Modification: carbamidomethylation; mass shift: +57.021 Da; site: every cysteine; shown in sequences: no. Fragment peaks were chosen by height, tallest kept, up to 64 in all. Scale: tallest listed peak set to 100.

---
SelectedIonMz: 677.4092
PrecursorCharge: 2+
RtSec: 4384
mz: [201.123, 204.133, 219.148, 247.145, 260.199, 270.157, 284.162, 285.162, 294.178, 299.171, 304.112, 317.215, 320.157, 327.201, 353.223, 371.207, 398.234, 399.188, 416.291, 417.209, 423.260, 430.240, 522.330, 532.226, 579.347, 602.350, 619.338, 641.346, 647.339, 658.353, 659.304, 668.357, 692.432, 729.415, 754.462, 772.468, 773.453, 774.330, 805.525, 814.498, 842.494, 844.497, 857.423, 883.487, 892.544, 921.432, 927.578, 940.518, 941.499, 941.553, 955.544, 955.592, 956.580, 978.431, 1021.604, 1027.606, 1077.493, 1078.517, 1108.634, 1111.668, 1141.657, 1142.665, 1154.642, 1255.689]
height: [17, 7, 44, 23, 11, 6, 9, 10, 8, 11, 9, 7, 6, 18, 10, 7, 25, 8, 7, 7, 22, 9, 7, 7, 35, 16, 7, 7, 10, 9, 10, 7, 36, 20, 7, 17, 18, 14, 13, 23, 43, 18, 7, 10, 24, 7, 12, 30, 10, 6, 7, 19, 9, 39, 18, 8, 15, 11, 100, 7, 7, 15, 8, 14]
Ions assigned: 204.133 y2 +GK; 317.215 y3 +L; 416.291 y4 +V; 602.350 y6 +GE; 772.468 y8 +GI; 956.580 y10 +LA; 1027.606 y11 +A; 1141.657 y12 +N; 327.201 b3 +LVN; 398.234 b4 +A
Top hit: LVNALAGIGEVLGK
Posterior probability: 90%
Close rivals: -
Error: +0.8 ppm | Intensity explained: 12% | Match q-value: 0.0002 | Neutral mass: 1352.804 Da

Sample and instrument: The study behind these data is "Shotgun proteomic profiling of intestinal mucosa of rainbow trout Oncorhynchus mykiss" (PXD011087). The specimen is from Oncorhynchus mykiss. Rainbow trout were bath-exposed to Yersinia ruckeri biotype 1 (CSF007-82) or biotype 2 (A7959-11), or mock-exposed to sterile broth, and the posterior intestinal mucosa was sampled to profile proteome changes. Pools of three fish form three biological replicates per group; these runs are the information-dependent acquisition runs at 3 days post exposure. The peptides result from digestion with trypsin. Mass spectrometer: TripleTOF 5600.